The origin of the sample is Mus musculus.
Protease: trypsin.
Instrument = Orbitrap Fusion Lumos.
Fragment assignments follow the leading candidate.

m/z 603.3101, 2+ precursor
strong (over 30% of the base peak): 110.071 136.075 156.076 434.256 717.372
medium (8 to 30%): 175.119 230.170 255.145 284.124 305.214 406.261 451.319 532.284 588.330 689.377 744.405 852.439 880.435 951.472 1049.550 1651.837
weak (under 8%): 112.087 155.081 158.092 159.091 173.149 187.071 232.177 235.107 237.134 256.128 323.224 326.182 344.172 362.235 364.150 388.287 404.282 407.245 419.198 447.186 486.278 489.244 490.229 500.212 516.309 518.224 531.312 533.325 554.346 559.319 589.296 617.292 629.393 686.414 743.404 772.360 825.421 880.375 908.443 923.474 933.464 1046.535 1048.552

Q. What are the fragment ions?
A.
110.07 imm. H
136.08 imm. Y
155.08 internal PG
156.08 y1+
187.07 internal GE
235.11 internal YA
237.13 y2-H2O+
255.15 y2+
284.12 internal PGE
305.21 cleaved tag
326.18 y3+
364.15 internal EYA
406.26 a1+
434.26 b1+
447.19 internal PGEY
489.24 y4+
518.22 internal PGEYA
531.31 b2+
588.33 b3+
617.29 internal PGEYAV
689.38 a4+
717.37 b4+
772.36 y7+
852.44 a5+
880.44 b5+
923.47 a6+
933.46 b6-H2O+
951.47 b6+

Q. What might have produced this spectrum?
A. {"(+304.21)-EPGEYAVH": "very high"}

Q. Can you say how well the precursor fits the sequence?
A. Calculated m/z: 603.3097; error: +0.6 ppm.

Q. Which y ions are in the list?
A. y1, y2, y3, y4 and y7.